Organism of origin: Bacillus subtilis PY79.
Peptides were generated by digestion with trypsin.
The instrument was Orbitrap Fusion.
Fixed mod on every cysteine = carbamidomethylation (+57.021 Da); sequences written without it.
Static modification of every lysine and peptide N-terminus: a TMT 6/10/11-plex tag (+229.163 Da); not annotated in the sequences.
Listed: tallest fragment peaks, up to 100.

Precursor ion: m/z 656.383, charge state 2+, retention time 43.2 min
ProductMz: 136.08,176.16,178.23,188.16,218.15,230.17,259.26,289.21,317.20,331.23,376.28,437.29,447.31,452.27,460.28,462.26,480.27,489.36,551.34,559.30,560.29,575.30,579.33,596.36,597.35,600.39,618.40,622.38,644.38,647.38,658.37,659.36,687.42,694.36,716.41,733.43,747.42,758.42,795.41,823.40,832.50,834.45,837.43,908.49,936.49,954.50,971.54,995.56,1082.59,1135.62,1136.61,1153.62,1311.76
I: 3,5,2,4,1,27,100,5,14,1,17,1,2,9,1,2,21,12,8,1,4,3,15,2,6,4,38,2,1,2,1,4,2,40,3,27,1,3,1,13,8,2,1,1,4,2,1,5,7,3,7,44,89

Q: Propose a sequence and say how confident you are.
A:
  SYVEEVK | highly likely, 95%

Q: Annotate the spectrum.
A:
m/z 1311.76: precursor
m/z 230.17: cleaved tag
m/z 733.43: y4
m/z 480.27: b2
m/z 376.28: y1
m/z 579.33: b3
m/z 317.20: b1
m/z 452.27: a2
m/z 551.34: a3
m/z 832.50: y5
m/z 995.56: y6
m/z 289.21: a1
m/z 936.49: b6
m/z 136.08: immonium Y
m/z 716.41: y4-NH3
m/z 462.26: b2-H2O
m/z 647.38: precursor-H2O^2+
m/z 908.49: a6
m/z 837.43: b5

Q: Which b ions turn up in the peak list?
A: b1, b2, b3, b5 and b6.

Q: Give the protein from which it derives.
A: Peptide synthetase (O69146), residues 903 to 909.

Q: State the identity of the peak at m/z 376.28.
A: At m/z 376.28 the ion is y1, which denotes the last residue (K), charge 1+.